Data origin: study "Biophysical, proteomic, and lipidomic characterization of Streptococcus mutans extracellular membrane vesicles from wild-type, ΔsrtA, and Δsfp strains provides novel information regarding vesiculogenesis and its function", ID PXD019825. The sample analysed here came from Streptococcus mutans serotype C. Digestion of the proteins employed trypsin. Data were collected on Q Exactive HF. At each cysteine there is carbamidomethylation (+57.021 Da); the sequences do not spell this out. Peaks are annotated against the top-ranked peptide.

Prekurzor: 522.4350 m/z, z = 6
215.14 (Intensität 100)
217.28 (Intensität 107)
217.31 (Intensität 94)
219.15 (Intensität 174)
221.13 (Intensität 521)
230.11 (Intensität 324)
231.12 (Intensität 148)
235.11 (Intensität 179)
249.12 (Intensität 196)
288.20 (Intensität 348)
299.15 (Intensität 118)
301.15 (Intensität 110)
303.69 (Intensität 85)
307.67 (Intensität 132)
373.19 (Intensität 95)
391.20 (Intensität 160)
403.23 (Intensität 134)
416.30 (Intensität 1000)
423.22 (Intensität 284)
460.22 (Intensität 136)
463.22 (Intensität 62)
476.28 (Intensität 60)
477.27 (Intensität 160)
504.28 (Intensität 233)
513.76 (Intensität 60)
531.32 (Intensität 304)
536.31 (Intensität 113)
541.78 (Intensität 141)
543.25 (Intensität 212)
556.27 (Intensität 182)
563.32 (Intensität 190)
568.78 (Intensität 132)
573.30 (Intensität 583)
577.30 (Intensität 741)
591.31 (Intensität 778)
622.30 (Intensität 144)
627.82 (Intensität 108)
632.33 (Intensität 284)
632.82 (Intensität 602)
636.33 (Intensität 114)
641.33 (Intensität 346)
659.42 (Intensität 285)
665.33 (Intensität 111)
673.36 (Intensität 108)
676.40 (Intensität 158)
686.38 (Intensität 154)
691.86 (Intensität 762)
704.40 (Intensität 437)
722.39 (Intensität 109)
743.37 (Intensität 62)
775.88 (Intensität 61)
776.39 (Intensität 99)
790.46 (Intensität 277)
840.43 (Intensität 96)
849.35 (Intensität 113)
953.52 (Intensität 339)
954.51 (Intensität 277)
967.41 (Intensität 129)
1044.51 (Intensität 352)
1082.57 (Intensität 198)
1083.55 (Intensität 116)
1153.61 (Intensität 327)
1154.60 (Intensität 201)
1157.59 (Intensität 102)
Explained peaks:
y3: 423.22
y4: 536.31
y5: 673.36
y9: 1044.51
y10: 1157.59
y13^2+: 775.88
y16^3+: 636.33
b2: 235.11
y13^2+ M+1: 776.39
Sequences that fit:
1. SFGDKNQVTFVDIKHQQIGGEQHIFEK - 90%
Modified residues: none | Calculated monoisotopic mass: 3128.5679 Da | Precursor mass error: -0.5 ppm | Intensity explained: 9% | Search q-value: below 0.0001 | Neutral mass: 3128.566 Da